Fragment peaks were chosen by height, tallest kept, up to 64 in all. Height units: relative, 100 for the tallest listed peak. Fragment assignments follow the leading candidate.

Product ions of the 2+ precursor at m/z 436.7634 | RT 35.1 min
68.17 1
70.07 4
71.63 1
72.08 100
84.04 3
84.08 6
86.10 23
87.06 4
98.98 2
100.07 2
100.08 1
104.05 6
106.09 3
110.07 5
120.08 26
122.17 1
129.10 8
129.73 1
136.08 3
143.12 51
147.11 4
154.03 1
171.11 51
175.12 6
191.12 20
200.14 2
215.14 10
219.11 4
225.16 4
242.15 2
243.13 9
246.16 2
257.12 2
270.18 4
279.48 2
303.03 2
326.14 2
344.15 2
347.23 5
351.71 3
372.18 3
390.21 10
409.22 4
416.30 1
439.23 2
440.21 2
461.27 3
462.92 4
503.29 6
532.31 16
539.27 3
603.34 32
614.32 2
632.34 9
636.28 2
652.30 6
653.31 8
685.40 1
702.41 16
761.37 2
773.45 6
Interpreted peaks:
ion	m/z
imm V	72.08
a2	143.12
b2	171.11
y6	603.34
imm L/I	86.10
y5	532.31
y7	702.41
y1-H2O	129.10
imm K-NH3	84.08
y8	773.45
y3	347.23
b3	270.18
y1	147.11
imm N	87.06
y4	461.27
y7^2	351.71
internal AVA	242.15
internal AAN	257.12
Candidate: VAVAANSLK
Certainty: secure
Calculated mass: 871.5127 Da; Mass error: -0.5 ppm; Intensity explained: 64%; Bonds covered: 7 of 8; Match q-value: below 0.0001; Order not shown by the fragments: S7-L8

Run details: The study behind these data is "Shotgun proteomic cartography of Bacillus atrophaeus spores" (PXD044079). The analysed material came from Bacillus atrophaeus ATCC 9372. Enzymatic digestion was performed using trypsin. Run on Q Exactive HF.